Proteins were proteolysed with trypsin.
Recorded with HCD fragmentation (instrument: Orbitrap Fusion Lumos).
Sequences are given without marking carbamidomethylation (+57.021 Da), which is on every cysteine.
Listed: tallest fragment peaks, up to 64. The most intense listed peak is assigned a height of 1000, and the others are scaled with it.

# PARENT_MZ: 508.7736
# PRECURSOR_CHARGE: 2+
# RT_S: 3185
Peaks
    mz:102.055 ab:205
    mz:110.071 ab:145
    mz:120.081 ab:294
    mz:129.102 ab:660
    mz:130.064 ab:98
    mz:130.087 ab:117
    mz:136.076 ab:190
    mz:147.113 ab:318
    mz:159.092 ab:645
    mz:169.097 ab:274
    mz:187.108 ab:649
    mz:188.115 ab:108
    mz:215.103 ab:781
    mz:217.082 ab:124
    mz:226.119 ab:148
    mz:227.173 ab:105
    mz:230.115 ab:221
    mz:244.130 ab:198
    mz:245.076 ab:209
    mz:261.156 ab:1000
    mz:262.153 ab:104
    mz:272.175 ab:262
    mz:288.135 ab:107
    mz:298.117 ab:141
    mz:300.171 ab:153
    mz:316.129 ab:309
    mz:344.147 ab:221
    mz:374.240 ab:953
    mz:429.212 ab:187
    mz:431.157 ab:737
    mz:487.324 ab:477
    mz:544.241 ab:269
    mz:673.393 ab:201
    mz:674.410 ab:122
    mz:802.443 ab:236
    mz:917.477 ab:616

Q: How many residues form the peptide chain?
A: 8 residues long.

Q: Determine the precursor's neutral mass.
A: Multiplying (m/z − 1.00728) by 2 gives a neutral mass of 1015.533 Da.

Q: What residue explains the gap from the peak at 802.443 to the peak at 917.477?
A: The spacing comes out at 115.034. That corresponds to aspartate (D), residue mass 115.027.

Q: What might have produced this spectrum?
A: VDEWILNK - 99%

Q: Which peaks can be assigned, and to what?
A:
102.06  imm(E)
129.10  y1-H2O
130.09  y1-NH3
147.11  y1
159.09  imm(W)
187.11  a2
215.10  b2
217.08  internal DE-CO
227.17  internal IL
244.13  y2-NH3
245.08  internal DE
261.16  y2
272.18  internal WI-CO
288.14  internal EW-CO
298.12  internal EW-H2O
300.17  internal WI
316.13  internal EW
344.15  b3
374.24  y3
429.21  internal EWI
431.16  internal DEW
487.32  y4
544.24  internal DEWI
802.44  y6
917.48  y7